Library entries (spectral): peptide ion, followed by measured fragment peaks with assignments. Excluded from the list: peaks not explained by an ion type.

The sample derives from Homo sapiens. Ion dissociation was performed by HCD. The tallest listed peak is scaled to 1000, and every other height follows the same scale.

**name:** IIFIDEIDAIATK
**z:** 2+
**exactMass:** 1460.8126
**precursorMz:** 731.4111
m/z	abundance	label
199.180	1000	a2
227.175	788	b2
120.081	640	imm F
975.501	558	y9
1235.650	525	y11
233.165	390	int IF-CO
1088.589	276	y10
147.113	242	y1
129.102	236	y1-H2O
374.244	227	b3
229.118	194	int ID
618.342	178	y6
319.197	172	y3
261.161	168	int IF
358.160	164	int IDE
503.319	146	y5
860.478	132	y8
102.055	130	imm E
130.086	128	y1-NH3
248.160	119	y2
185.128	107	int AI
215.139	107	int EI-CO
376.186	99	int FID
201.124	89	int ID-CO
245.077	85	int DE
432.281	77	y4
243.133	74	int EI
157.134	72	int AI-CO
505.229	69	int FIDE
471.242	66	int IDEI
429.199	40	int EIDA
187.072	26	int DA
371.194	26	int DAIA
300.157	24	int IDA
$$$$
Chance of being right: 0.99

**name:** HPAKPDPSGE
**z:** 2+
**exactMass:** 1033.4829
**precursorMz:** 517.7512
m/z	abundance	label
110.072	1000	imm H
389.168	708	y4
897.433	640	y9
235.120	430	b2
601.248	430	y6
509.272	424	int PAKPD
508.745	417	parent-H2O++
449.221	407	y9++
288.146	367	b3-H2O
628.322	362	b6-H2O
800.383	173	y8
185.093	169	int PS
729.343	128	y7
205.083	108	y2
297.192	98	int PAK
148.061	93	y1
646.333	88	b6
415.713	86	b8++
371.158	81	y4-H2O
292.115	78	y3
412.218	77	int AKPD
341.184	71	int KPD
157.098	70	int PS-CO
406.706	58	b8-H2O++
169.098	55	int PA
435.216	55	b9-H2O++
242.114	49	int PSG
440.216	47	y9-H2O++
213.088	44	int PD
444.223	38	b9++
397.172	38	int PDPS
879.420	37	y9-H2O
314.664	35	b6-H2O++
416.241	35	b4-H2O
583.238	34	y6-H2O
187.072	33	y2-H2O
363.191	27	b7-H2O++
130.050	27	y1-H2O
141.103	26	int PA-CO
200.141	26	int AK
224.104	17	int PSG-H2O
782.370	14	y8-H2O
274.105	12	y3-H2O
306.156	12	b3
167.081	11	int PS-H2O
812.403	10	b8-H2O
$$$$
Chance of being right: 0.99

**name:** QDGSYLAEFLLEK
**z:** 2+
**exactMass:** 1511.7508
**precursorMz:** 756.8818
m/z	abundance	label
849.469	1000	y7
136.076	803	imm Y
962.554	661	y8
747.875	575	parent-H2O++
389.239	383	y3
649.391	351	y5
371.119	340	b4-NH3
778.433	332	y6
258.144	303	y2-H2O
147.113	248	y1
502.322	240	y4
227.066	234	b2-NH3
276.155	229	y2
129.102	225	y1-H2O
120.081	222	imm F
1125.618	218	y9
1269.674	208	y11
249.159	206	int YL-CO
534.184	191	b5-NH3
993.429	191	b9-H2O
244.093	184	b2
1106.516	184	b10-H2O
226.082	182	b2-H2O
461.240	174	int LAEF
130.086	161	y1-NH3
846.362	143	b8-H2O
348.155	142	int AEF
277.154	139	int YL
647.266	138	b6-NH3
370.136	138	b4-H2O
216.097	134	a2
301.114	101	b3
646.280	92	b6-H2O
994.418	89	b9-NH3
1219.586	85	b11-H2O
533.198	79	b5-H2O
718.299	72	b7-NH3
243.134	70	int LE
390.199	70	int EFL
847.353	69	b8-NH3
284.086	69	b3-NH3
1384.705	66	y12
283.103	65	b3-H2O
1212.645	59	y10
261.159	57	int FL
388.145	57	b4
1348.650	54	b12-H2O
201.087	52	int AE
277.118	51	int EF
503.283	46	int EFLL
314.171	44	int LAE
374.243	42	int FLL
372.190	41	int EFL-H2O
233.164	39	int FL-CO
$$$$
Chance of being right: 0.99